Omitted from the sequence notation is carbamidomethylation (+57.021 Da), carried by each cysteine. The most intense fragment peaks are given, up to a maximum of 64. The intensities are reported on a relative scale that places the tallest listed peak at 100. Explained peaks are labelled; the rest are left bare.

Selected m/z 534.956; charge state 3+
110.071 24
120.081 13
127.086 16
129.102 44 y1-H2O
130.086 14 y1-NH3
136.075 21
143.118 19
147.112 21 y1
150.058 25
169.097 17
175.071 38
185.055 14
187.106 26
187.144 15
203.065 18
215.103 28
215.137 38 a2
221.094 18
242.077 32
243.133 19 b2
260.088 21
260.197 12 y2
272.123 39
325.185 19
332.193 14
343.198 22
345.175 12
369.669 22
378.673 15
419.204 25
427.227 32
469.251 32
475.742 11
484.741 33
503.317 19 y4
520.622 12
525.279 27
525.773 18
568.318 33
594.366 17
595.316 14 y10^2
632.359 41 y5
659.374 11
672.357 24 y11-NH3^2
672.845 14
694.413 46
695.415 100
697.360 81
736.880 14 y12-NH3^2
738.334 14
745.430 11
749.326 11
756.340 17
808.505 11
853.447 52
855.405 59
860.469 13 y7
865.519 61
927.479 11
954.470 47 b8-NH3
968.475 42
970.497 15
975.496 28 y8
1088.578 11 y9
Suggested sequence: LEK[Carbamyl]TIDDLEDKLK, highly likely
Modified residues: carbamylation on K3; Formula: C69H119N17O26; Theoretical neutral mass: 1601.8512 Da; Bond coverage: 9 of 12; Species: Homo sapiens; Stretches of unproven order: L1-E2, D7-L8, D10-K11

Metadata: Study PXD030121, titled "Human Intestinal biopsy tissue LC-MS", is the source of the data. Origin (species): Homo sapiens. Peptides were generated by digestion with trypsin. The fragmentation method was HCD, and the measurements were made on Orbitrap Exploris 480.